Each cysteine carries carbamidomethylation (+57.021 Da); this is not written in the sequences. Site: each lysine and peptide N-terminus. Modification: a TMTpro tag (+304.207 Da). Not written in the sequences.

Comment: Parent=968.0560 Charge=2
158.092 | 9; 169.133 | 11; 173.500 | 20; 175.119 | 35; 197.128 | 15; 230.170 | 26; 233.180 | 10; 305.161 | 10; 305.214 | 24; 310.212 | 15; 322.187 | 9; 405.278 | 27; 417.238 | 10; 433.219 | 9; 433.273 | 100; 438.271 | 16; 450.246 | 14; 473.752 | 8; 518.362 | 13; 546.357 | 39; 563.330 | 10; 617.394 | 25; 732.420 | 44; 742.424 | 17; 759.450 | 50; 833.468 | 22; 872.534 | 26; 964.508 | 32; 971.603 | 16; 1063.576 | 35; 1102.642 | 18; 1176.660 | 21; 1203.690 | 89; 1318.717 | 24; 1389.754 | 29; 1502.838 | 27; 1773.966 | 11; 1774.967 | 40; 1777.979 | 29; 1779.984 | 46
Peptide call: QLADTMVLPVIQFR
Confidence: near certain, 99%
Close rivals: n/a
Modifications: only the fixed ones
Chemical formula: C82[13C]7H148N20[15N]2O23S
Theoretical neutral mass: 1934.0984 Da
Precursor error: -0.5 ppm
Cleavages seen: 12 of 13
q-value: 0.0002
Taxon: Rattus norvegicus
Measured neutral mass: 1934.097 Da
Fragment assignments: {"158.092": "y1-NH3+", "169.133": "internal PV-CO", "175.119": "y1+", "197.128": "internal PV", "305.161": "y2-NH3+", "305.214": "cleaved tag", "310.212": "internal VLP", "322.187": "y2+", "405.278": "a1+", "433.219": "y3-NH3+", "433.273": "b1+", "438.271": "internal PVIQ", "450.246": "y3+", "518.362": "a2+", "546.357": "b2+", "563.330": "y4+", "617.394": "b3+", "732.420": "b4+", "742.424": "y6-NH3+", "759.450": "y6+", "833.468": "b5+", "872.534": "y7+", "964.508": "b6+", "971.603": "y8+", "1063.576": "b7+", "1102.642": "y9+", "1176.660": "b8+", "1203.690": "y10+", "1318.717": "y11+", "1389.754": "y12+", "1502.838": "y13+"}

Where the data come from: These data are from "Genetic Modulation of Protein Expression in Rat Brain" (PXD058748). The sample was prepared from Rattus norvegicus. Experimental condition: material: whole brain. The sample was digested using trypsin. Peptides were fragmented with HCD and the spectra were recorded on Orbitrap Fusion.